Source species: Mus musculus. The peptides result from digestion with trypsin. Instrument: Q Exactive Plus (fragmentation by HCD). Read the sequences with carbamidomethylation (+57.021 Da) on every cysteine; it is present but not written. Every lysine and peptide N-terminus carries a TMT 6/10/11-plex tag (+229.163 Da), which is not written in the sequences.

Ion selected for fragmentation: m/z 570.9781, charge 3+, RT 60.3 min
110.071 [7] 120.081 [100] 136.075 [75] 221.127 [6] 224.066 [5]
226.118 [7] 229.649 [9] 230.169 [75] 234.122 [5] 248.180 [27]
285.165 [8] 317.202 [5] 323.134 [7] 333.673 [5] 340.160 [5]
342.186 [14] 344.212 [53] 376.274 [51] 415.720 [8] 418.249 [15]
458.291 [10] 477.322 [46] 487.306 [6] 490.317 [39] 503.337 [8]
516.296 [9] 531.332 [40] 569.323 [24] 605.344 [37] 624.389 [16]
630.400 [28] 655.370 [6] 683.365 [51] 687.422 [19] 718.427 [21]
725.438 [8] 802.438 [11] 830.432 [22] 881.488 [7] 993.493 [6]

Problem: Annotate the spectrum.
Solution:
376.27	y(1)
490.32	y(2)
605.34	y(3)
718.43	y(4)
881.49	y(5)
344.21	b(1)
569.32	b(3)
683.37	b(4)
830.43	b(5)
993.49	b(6)
655.37	a(4)
802.44	a(5)
226.12	internal PQ
340.16	internal PQN
120.08	imm F
136.08	imm Y
230.17	intact tag

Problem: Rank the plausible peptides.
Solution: NPQNFYLDNK
ID confidence: 99%

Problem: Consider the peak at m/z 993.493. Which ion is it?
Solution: The m/z 993.493 peak is b(6), meaning the first 6 residues (NPQNFY), charge 1+.

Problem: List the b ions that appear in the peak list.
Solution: b1, b3, b4, b5 and b6.

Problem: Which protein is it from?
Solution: Amyloid beta A4 precursor protein-binding family B member 1-interacting protein (Apbb1ip, Q8R5A3), residues 272 to 281.